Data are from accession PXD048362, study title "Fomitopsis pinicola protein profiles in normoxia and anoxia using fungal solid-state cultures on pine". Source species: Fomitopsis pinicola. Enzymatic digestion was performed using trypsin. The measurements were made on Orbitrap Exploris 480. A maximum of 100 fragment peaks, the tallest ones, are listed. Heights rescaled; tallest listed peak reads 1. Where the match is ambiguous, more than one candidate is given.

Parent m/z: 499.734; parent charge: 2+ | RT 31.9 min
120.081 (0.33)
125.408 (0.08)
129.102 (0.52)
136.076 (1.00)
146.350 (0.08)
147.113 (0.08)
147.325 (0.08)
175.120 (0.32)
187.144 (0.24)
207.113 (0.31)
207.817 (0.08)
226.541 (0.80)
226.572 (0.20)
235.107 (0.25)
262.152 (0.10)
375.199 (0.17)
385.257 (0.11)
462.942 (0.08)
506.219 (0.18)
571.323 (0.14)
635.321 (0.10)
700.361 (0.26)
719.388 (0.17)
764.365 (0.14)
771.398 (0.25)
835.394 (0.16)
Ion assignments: immonium Y = 136.076, y1 = 175.120, a2 = 207.113, y6-64 = 700.361, y7-64 = 771.398, b2 = 235.107, y3 = 375.199, y7 = 835.394, y6 = 764.365, y5-64 = 571.323, y5 = 635.321
Possible sequences:
* YAEM(+15.99)LAER (prob. 99%)
Modified residues: oxidation on M4
Calculated mass: 997.4539 Da
Backbone bonds with an ion: 5 of 7
Precursor neutral mass: 997.453 Da